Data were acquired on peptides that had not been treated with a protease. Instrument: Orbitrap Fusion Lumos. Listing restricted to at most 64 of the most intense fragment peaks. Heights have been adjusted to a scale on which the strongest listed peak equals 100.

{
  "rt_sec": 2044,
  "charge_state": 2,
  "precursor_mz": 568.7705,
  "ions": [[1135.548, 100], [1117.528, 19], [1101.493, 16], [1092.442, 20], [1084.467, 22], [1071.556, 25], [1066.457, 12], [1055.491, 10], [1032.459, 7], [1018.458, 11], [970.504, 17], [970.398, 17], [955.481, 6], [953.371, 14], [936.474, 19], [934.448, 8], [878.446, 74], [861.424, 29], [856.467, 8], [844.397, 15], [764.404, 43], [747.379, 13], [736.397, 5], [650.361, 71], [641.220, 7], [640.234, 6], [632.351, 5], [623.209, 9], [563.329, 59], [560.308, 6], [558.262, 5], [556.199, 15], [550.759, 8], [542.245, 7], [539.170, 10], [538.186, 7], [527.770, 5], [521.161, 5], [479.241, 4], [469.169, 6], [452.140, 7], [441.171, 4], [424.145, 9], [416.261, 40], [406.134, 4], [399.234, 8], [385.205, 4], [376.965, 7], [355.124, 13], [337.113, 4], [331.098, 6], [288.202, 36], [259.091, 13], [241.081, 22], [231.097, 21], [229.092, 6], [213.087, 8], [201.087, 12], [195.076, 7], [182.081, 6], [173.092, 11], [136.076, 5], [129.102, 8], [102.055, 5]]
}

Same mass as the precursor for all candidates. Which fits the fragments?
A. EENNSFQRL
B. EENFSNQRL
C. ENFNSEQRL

Answer: A

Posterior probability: 0.99
Assigned peaks:
* 102.06 = a1
* 229.09 = NN internal
* 231.10 = a2
* 241.08 = b2-H2O
* 259.09 = b2
* 288.20 = y2
* 355.12 = b3-H2O
* 399.23 = y3-NH3
* 416.26 = y3
* 469.17 = b4-H2O
* 556.20 = b5-H2O
* 563.33 = y4
* 632.35 = y5-H2O
* 650.36 = y5
* 747.38 = y6-NH3
* 764.40 = y6
* 861.42 = y7-NH3
* 878.45 = y7